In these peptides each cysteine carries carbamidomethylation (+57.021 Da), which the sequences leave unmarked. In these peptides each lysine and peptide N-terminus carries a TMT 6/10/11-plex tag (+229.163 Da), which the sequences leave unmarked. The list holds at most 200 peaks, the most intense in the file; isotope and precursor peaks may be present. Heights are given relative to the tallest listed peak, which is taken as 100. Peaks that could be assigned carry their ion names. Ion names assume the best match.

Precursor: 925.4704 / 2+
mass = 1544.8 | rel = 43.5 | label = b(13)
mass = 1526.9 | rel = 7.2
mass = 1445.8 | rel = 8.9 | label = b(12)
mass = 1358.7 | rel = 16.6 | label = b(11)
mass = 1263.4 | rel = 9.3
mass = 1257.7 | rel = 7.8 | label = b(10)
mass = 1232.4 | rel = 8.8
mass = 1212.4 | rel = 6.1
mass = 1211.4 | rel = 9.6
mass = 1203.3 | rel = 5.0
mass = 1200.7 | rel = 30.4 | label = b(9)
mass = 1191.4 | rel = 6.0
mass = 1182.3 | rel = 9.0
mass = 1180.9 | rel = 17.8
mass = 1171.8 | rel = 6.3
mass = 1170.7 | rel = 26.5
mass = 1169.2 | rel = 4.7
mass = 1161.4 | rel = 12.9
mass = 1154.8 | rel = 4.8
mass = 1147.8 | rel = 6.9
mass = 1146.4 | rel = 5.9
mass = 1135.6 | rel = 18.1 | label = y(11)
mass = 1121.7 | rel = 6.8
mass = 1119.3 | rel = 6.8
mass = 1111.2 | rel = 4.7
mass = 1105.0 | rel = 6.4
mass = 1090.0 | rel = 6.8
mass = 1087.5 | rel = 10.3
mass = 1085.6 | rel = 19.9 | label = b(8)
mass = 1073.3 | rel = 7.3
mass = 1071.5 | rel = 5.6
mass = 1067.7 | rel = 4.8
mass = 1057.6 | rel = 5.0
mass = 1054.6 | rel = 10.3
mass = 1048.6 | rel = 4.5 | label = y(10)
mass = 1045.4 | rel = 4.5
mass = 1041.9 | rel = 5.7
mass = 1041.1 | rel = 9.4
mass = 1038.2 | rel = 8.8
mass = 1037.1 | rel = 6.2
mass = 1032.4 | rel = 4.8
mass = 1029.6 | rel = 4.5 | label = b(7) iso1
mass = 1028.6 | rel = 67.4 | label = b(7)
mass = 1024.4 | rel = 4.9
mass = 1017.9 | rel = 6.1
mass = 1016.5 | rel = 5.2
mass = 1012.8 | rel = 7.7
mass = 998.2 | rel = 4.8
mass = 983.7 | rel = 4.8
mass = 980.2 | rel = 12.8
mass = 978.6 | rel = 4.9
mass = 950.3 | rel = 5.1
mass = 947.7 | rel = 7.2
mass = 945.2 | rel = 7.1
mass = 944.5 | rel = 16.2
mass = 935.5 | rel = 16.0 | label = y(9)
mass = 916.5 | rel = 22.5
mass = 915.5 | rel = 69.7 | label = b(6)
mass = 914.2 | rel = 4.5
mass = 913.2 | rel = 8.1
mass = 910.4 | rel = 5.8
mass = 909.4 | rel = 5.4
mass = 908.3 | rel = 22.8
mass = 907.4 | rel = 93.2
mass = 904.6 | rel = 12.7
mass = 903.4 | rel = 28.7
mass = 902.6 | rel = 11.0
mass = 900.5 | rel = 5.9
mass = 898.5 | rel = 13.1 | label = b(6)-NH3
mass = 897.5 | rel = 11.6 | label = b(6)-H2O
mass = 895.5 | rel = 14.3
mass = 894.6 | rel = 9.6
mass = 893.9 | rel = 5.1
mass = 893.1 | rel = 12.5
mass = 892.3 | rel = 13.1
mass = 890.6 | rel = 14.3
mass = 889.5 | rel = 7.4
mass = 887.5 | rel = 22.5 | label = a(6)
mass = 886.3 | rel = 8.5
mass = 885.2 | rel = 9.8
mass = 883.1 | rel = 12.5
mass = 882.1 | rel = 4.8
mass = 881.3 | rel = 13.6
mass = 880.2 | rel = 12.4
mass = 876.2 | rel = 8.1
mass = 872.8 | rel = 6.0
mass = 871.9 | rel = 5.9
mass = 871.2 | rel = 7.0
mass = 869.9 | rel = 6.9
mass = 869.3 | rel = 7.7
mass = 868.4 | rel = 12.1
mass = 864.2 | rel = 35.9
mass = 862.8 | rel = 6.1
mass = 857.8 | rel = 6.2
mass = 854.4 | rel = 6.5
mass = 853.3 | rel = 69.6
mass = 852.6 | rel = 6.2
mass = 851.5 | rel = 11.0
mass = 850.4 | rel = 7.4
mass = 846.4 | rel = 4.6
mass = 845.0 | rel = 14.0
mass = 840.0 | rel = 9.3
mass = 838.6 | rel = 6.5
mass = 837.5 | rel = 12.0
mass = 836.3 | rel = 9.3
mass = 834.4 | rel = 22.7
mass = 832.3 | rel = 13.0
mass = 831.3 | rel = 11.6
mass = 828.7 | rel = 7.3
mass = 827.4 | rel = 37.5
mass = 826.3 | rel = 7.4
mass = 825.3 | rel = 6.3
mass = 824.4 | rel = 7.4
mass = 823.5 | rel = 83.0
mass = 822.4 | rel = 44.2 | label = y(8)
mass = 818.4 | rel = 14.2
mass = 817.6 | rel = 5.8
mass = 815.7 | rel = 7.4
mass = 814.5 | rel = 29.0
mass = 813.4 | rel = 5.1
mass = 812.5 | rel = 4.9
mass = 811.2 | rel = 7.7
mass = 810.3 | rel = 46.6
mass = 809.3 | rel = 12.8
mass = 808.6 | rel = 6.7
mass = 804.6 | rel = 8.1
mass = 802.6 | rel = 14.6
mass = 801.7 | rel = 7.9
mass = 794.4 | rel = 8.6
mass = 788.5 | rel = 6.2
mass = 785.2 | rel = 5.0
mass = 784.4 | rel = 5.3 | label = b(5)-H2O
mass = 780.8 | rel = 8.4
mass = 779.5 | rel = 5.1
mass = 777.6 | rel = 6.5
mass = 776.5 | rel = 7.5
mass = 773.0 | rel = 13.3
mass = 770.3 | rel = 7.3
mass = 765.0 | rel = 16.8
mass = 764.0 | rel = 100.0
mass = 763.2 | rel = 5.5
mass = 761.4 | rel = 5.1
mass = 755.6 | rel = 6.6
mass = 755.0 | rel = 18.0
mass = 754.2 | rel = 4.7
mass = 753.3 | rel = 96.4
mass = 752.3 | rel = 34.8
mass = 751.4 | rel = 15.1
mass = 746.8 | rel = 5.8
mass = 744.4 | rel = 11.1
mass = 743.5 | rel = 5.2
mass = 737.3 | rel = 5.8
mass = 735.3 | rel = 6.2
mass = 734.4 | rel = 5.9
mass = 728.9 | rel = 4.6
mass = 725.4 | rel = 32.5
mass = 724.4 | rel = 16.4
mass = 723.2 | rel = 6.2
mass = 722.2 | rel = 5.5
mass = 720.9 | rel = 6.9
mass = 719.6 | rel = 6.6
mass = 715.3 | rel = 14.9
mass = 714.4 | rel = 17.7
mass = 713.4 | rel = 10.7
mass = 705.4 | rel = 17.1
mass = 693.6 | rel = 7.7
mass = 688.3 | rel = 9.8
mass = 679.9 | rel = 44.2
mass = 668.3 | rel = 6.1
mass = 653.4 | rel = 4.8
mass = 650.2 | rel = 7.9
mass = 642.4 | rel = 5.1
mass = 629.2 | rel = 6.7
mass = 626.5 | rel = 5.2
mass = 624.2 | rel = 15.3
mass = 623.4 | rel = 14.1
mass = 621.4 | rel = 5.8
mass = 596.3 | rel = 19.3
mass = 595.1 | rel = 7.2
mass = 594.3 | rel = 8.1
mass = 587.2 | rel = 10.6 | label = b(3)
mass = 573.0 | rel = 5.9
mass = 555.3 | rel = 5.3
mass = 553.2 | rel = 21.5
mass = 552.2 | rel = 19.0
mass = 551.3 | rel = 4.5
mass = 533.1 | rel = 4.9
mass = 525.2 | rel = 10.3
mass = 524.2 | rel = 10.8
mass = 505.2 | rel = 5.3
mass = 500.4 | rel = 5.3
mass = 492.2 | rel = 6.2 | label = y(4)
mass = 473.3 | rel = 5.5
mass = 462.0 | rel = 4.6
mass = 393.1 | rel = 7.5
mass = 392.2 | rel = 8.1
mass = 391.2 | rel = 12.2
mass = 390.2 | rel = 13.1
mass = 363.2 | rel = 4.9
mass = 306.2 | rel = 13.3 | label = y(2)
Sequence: EEVQSILGDGTSVTW, probability 99%
PTMs: only the fixed ones
Chemical formula: C78[13C]4H129N18[15N]O29
Precursor error: -2.5 ppm
Matched intensity: 16%
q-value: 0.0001
Neutral mass: 1848.926 Da
Specificity: one end was not made by the enzyme
Residues the ladder does not order: E1-V3, T14-W15

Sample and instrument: Sample species: Rattus norvegicus. Experimental condition: strain: Han Wistar (RjHan:WI); time: 12 weeks on diet; diet: CDAA and CSAA animals mixed in one TMT plex. The enzyme used for digestion was trypsin. The instrument was Orbitrap Fusion Lumos, and the fragmentation method was CID. Fragments were measured at unit resolution, so match them within 0.5 m/z.